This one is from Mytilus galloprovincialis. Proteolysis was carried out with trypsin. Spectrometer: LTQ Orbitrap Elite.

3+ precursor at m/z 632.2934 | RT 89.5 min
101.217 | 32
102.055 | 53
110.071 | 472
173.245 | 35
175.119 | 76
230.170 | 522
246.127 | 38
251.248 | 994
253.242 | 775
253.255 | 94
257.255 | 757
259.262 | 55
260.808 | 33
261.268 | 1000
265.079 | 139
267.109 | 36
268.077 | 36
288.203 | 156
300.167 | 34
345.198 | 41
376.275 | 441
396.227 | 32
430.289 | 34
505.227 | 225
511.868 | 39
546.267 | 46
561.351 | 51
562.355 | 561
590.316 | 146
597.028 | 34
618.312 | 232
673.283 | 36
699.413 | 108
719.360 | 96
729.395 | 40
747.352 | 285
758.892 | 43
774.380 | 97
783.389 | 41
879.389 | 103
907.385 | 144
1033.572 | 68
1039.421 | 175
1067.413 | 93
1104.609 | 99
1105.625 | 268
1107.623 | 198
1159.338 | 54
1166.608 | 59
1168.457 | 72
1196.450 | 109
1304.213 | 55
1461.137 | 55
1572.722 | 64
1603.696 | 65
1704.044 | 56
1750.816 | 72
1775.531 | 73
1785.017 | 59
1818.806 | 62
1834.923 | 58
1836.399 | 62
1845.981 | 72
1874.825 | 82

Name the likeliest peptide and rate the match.
[TMT6plex]-DC[Carbamidomethyl]IEC[Carbamidomethyl]C[Carbamidomethyl]EHWK[TMT6plex], probability 99%

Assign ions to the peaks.
102.06  Imm-E
110.07  Imm-H
230.17  whole tag
345.20  b1
376.28  y1
505.23  b2
562.36  y2
590.32  a3
618.31  b3
699.41  y3
719.36  a4
747.35  b4
879.39  a5
907.39  b5
1039.42  a6
1067.41  b6
1168.46  a7
1196.45  b7

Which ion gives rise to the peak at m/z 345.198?
m/z 345.198 = b1; the first residue (D), charge 1+.

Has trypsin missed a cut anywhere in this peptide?
No missed sites.

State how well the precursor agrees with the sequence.
Since the calculated m/z is 632.2932, the error works out to +0.3 ppm.